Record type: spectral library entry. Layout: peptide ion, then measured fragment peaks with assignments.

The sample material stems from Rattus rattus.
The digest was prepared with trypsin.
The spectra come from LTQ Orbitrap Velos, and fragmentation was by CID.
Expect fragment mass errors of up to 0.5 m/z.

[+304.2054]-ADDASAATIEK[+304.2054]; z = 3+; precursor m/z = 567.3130
1. 201.15 | 6
2. 203.23 | 2
3. 219.20 | 4
4. 221.25 | 2
5. 305.26 | 3
6. 347.33 | 3
7. 373.63 | 4
8. 376.33 | 2 = b1
9. 382.71 | 2
10. 397.71 | 2
11. 409.11 | 8
12. 409.87 | 2
13. 418.40 | 5
14. 420.27 | 4
15. 424.29 | 5
16. 433.46 | 3
17. 450.42 | 3
18. 451.39 | 50 = y1
19. 452.35 | 7 = y1 iso1
20. 453.87 | 14 = b7 2+
21. 459.98 | 3
22. 463.47 | 2
23. 466.35 | 2
24. 468.31 | 4
25. 481.36 | 2
26. 485.58 | 2
27. 486.39 | 3
28. 487.51 | 3
29. 490.42 | 2
30. 491.30 | 3 = b2
31. 495.32 | 77 = b8-H2O 2+
32. 499.34 | 2
33. 500.32 | 2
34. 501.34 | 3
35. 502.31 | 2
36. 503.42 | 4
37. 504.37 | 25 = b8 2+
38. 508.44 | 4
39. 515.96 | 2
40. 517.16 | 3
41. 519.32 | 2
42. 522.33 | 3
43. 523.49 | 4
44. 527.55 | 2
45. 528.52 | 2
46. 531.38 | 4
47. 532.48 | 3
48. 533.34 | 2
49. 534.08 | 8
50. 535.34 | 4
51. 536.49 | 5
52. 537.92 | 27
53. 539.32 | 6
54. 540.45 | 3
55. 562.30 | 2
56. 579.40 | 8
57. 580.40 | 100 = y2
58. 581.38 | 18 = y2 iso1
59. 595.35 | 2
60. 600.23 | 2
61. 606.30 | 4 = b3
62. 616.37 | 5
63. 617.02 | 3
64. 625.21 | 6
65. 625.84 | 4
66. 641.38 | 2
67. 662.46 | 2
68. 677.40 | 6 = b4
69. 683.56 | 3
70. 684.89 | 2
71. 689.53 | 3
72. 691.23 | 2
73. 693.53 | 15 = y3
74. 694.62 | 3 = y3 iso1
75. 697.76 | 3
76. 698.45 | 6
77. 699.05 | 6
78. 717.57 | 2
79. 739.80 | 6
80. 740.64 | 8
81. 741.61 | 16
82. 746.48 | 6
83. 747.51 | 2
84. 763.53 | 3
85. 764.48 | 7 = b5
86. 769.73 | 2
87. 770.99 | 2
88. 794.57 | 9 = y4
89. 817.56 | 2
90. 835.49 | 12 = b6
91. 836.55 | 3 = b6 iso1
92. 847.68 | 3
93. 905.69 | 2
94. 906.53 | 13 = b7
95. 907.58 | 4 = b7 iso1
96. 988.60 | 2
97. 989.56 | 33 = b8-H2O
98. 990.56 | 13 = b8-H2O iso1
99. 1007.57 | 7 = b8
100. 1008.54 | 2 = b8 iso1
Reliability: confident, 99%